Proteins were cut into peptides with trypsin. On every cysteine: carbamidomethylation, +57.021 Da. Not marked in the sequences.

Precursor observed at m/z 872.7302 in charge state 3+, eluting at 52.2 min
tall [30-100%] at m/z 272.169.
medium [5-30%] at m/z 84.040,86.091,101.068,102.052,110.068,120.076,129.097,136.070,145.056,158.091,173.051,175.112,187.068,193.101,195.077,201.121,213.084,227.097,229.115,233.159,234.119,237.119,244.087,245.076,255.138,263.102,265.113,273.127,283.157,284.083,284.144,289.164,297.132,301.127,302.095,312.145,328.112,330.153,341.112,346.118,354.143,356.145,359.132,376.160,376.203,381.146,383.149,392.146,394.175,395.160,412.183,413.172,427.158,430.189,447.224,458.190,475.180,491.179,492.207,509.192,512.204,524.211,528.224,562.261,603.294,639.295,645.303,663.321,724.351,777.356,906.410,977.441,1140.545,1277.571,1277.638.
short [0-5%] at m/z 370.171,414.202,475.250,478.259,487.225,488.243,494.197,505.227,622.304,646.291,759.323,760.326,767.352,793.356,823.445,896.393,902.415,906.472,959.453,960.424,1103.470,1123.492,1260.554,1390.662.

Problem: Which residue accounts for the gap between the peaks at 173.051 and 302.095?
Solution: The two peaks differ by 129.044; this matches glutamate (E), residue mass 129.043.

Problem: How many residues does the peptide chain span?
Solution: Residue count: 23.

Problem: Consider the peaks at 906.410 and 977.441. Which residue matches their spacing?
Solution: The difference is 71.031, which corresponds to alanine (A), residue mass 71.037.

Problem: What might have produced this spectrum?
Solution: DGEGVLFDETYIHYAENTSGENR
Conf.: 0.99

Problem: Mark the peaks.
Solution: 1140.545 y10+; 977.441 y9+; 175.112 y1+; 1277.571 y11+; 289.164 y2+; 229.115 y4-H2O++; 173.051 b2+; 341.112 b4-H2O+; 777.356 y7+; 302.095 b3+; 663.321 y6+; 562.261 y5+; 906.410 y8+; 359.132 b4+; 639.295 y11++; 458.190 b5+; 158.091 y1-NH3+; 273.127 y5-NH3++; 509.192 internal DETY; 145.056 a2+; 284.083 b3-H2O+; 392.146 internal FDE; 645.303 y6-H2O+; 475.250 y4+; 646.291 y6-NH3+; 760.326 y7-NH3+; 1260.554 y11-NH3+; 759.323 y7-H2O+; 959.453 y9-H2O+; 960.424 y9-NH3+; 1123.492 y10-NH3+; 1390.662 y12+

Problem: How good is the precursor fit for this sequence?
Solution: The calculated m/z is 872.7210, so the error is +10.5 ppm.

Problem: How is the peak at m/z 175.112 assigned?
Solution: m/z 175.112 is y1+: the last residue (R), charge 1+.

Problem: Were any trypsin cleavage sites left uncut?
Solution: Zero.